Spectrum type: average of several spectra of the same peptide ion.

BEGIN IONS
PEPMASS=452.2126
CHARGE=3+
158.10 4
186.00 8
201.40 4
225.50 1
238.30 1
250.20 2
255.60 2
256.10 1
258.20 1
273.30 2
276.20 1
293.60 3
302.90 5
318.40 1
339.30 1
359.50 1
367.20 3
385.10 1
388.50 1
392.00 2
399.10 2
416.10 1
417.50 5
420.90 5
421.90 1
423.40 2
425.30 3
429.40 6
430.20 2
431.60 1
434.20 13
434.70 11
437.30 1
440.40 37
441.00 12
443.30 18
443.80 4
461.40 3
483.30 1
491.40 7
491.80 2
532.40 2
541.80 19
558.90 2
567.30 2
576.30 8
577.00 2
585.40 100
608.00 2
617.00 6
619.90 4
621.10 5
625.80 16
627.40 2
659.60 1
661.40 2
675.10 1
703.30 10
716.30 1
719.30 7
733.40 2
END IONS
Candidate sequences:
1. NASTDFDATEKR: near certain, 99%
Chemical formula: C55H87N17O23
Bond coverage: 5 of 11
Assignments: b2 (186.00), y7++ (434.20), y8++ (491.40), y9++ (541.80), y10++ (585.40), y6 (719.30)

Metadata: This sample is of Schizosaccharomyces pombe origin. Peptides were fragmented with CID. MS2 resolution: low (0.5 m/z tolerance).